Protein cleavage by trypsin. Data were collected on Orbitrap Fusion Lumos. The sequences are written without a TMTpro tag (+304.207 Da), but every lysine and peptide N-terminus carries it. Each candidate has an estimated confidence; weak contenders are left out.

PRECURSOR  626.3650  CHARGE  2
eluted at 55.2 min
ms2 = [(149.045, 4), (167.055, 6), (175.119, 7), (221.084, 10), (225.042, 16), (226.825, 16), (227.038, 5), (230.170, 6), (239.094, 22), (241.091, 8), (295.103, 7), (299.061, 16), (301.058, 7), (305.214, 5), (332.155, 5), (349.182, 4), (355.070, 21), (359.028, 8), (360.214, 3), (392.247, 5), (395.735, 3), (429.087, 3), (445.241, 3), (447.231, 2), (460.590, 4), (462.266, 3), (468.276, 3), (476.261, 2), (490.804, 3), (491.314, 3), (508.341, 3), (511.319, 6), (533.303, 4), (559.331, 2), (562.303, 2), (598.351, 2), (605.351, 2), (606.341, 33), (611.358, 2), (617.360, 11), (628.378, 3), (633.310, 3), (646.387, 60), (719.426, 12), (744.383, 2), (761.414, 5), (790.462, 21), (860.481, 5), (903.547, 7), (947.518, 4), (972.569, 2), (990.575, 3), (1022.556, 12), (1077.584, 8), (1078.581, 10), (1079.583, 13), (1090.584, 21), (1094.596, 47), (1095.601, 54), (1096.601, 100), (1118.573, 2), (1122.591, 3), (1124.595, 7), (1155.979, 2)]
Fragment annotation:
ion	m/z
y1	175.119
y3	349.182
y4	462.266
y5	533.303
y6	646.387
y7	761.414
y8	860.481
b1	392.247
b2	491.314
b3	606.341
b4	719.426
b5	790.462
b6	903.547
b7	990.575
y3-NH3	332.155
y4-NH3	445.241
y6-H2O	628.378
y7-NH3	744.383
b7-H2O	972.569
precursor-H2O++	617.360
whole tag	305.214
Sequence: SVDIALSSR
Certainty: 99%
Mods: only the fixed ones
Chemical formula: C47[13C]7H95N13[15N]2O18
Share of listed intensity explained: 30%
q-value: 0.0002
Precursor neutral mass: 1250.715 Da
Order taken from the database: none